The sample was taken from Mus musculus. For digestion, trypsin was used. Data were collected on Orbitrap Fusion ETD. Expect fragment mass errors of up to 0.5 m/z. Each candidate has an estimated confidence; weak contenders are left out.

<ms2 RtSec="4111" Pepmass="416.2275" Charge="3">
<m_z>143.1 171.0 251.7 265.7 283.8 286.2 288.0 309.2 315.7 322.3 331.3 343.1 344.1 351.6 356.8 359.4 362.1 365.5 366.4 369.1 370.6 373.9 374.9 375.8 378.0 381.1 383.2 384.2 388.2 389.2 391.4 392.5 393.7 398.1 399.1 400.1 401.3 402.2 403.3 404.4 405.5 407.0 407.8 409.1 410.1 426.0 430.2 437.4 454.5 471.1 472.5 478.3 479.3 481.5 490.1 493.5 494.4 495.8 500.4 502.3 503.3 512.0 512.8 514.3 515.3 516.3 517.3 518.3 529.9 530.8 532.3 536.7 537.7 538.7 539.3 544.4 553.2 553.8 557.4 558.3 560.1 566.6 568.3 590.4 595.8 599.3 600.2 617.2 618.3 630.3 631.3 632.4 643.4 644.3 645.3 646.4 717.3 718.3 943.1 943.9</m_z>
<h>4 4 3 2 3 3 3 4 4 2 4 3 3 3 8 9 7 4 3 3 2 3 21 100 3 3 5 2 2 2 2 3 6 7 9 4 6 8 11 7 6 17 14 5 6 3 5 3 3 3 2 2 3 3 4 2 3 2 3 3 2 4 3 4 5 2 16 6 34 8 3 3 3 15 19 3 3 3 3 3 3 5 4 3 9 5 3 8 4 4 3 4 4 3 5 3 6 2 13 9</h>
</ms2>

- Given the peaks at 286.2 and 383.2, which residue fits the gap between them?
  A gap of 97.0 fits proline (P), residue mass 97.1.

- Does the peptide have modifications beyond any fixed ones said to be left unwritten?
  No, none.

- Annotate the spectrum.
  402.2: y4
517.3: y5 +D
630.3: y6 +L
717.3: y7 +S
359.4: y7++
538.7: y10++ +DPF
595.8: y11++ +I
171.0: b2 +GI
286.2: b3 +D
383.2: b4 +P
617.2: b6 +FS
529.9: y10-H2O++
143.1: a2
518.3: y5 isotope
618.3: b6 isotope
718.3: y7 isotope

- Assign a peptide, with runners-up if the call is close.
  GIDPFSLDALAK (99%)

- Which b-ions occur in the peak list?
  b2, b3, b4 and b6.

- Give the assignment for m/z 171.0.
  m/z 171.0 is identified as b2, representing the first 2 residues (GI), charge 1+.